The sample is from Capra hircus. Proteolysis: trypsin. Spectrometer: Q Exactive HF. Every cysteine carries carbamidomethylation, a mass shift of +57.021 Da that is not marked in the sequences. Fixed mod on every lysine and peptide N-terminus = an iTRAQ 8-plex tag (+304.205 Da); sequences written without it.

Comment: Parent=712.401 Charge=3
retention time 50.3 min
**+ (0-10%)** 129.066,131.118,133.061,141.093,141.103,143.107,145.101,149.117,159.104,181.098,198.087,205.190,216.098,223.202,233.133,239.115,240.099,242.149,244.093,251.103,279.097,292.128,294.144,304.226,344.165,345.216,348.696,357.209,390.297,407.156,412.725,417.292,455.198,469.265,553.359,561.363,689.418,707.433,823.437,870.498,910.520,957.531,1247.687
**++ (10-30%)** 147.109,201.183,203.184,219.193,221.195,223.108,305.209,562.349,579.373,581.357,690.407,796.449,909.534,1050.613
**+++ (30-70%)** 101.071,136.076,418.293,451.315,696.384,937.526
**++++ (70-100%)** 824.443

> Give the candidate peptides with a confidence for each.
LYDQLLQSYQQK
Match probability: 99%

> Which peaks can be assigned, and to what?
824.443 b4 | 136.076 imm(Y) | 418.293 b1 | 696.384 b3 | 937.526 b5 | 101.071 imm(Q) | 451.315 y1 | 581.357 b2 | 562.349 y2-NH3 | 305.209 intact tag | 223.108 internal SY-CO | 690.407 y3-NH3 | 579.373 y2 | 1050.613 b6 | 909.534 a5 | 796.449 a4 | 244.093 internal DQ | 279.097 internal YD | 957.531 y5 | 707.433 y3 | 198.087 internal QS-H2O | 561.363 y2-H2O | 390.297 a1 | 553.359 a2 | 407.156 internal YDQ | 242.149 internal QL | 292.128 internal YQ | 689.418 y3-H2O | 216.098 internal QS | 870.498 y4 | 251.103 internal SY | 1247.687 b8-H2O

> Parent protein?
Clusterin (LOC102182127, A0A452E2Y0), residues 332 to 343; the same sequence is also encoded elsewhere (other genes: 1).

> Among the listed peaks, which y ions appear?
y1, y2, y3, y4 and y5.